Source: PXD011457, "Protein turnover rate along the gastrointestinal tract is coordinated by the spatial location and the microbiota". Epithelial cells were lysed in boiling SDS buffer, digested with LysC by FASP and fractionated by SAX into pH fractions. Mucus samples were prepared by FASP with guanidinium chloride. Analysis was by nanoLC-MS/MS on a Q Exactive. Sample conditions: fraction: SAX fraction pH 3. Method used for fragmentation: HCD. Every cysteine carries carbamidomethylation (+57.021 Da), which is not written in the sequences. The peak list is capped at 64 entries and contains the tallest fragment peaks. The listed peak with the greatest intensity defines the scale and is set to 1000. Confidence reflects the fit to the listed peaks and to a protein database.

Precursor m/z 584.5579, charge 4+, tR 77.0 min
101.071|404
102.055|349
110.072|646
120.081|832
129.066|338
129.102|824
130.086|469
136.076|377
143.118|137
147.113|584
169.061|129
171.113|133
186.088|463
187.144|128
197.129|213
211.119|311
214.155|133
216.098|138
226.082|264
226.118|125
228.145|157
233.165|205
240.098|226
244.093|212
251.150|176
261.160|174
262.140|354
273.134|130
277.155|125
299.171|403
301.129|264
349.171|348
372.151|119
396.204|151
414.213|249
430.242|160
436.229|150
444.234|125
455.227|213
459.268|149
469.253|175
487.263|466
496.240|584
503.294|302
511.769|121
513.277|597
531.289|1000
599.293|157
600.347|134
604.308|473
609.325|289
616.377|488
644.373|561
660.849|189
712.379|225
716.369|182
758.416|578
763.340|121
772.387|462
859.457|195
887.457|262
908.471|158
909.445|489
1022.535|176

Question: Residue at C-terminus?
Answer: Lysine, i.e. K.

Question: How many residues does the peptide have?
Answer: Residue count: 20.

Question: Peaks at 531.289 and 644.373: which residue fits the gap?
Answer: The spacing of 113.084 matches leucine or isoleucine (L/I), whose residue mass is 113.084.

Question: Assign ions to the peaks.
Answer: immonium Q (101.071); immonium E (102.055); immonium H (110.072); immonium F (120.081); y1-H2O (129.102); y1-NH3 (130.086); immonium Y (136.076); LG-CO internal (143.118); y1 (147.113); LG internal (171.113); GQ internal (186.088); b2-NH3 (211.119); NE-CO internal (216.098); NE-H2O internal (226.082); b2 (228.145); IF-CO internal (233.165); NE internal (244.093); IH internal (251.150); IF internal (261.160); y2 (262.140); HY-CO internal (273.134); YI internal (277.155); QLG internal (299.171); HY internal (301.129); y3 (349.171); NEQ internal (372.151); IHY internal (414.213); b4 (430.242); GQIH internal (436.229); b8(2+) (444.234); y7(2+) (455.227); y4 (496.240); a5 (503.294); y8(2+) (511.769); b5-H2O (513.277); b5 (531.289); y10(2+) (604.308); y5 (609.325); a6 (616.377); b6 (644.373); y11(2+) (660.849); y12-NH3(2+) (716.369); b7 (758.416); y6 (772.387); b8 (887.457); y7 (909.445); y8 (1022.535)

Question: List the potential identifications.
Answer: ARTTTLNEQLGQIHYIFSDK
Conf.: confident

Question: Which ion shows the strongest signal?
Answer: m/z 531.289, ion b5, the first 5 residues (ARTTT), charge 1+.